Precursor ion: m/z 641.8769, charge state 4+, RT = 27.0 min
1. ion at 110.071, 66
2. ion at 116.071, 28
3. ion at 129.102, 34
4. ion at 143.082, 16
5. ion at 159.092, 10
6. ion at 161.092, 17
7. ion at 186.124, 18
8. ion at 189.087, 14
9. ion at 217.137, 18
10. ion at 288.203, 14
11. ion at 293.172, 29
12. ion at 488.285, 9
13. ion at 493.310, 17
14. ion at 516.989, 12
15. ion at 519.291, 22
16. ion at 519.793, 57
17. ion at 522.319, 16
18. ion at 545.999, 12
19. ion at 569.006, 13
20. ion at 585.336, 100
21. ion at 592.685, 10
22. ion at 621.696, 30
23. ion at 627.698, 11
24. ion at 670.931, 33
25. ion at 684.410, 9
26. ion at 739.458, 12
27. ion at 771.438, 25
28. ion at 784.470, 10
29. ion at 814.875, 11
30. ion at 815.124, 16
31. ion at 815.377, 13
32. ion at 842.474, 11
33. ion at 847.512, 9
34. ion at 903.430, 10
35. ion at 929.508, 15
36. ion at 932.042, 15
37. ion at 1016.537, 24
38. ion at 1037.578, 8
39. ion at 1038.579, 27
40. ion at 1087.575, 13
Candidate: NVHKLLGRLLPVHASSASVPAELR
Match probability: 90%
Mods: none
Elemental formula: C114H194N36O31
Calculated monoisotopic mass: 2563.4711 Da
Precursor mass error: +2.9 ppm
Backbone bonds with an ion: 10 of 23
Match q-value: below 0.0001
Observed mass: 2563.478 Da
Order taken from the database: N1-V12, A21-E22, L23-R24
Explained peaks:
110.071 → imm. H
186.124 → a2
288.203 → y2
293.172 → y5++
488.285 → y4
493.310 → b13+++
516.989 → b14+++
545.999 → b15+++
585.336 → y5
627.698 → b18+++
670.931 → b12++
684.410 → y6
739.458 → b13++
771.438 → y7
842.474 → y8
929.508 → y9
932.042 → b18-H2O++
1016.537 → y10
1087.575 → y11

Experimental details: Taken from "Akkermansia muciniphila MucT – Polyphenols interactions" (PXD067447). The sample was sourced from Akkermansia muciniphila ATCC BAA-835. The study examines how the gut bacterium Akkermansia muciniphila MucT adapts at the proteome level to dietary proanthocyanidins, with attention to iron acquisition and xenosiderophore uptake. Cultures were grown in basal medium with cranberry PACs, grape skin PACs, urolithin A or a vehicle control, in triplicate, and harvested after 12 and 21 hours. Recorded for this sample: strain: MucT (ATCC BAA-835); material: cells; medium: basal medium; treatment: vehicle control; time: 12 h. Enzyme: trypsin. The instrument was Orbitrap Exploris 480, and the fragmentation method was HCD.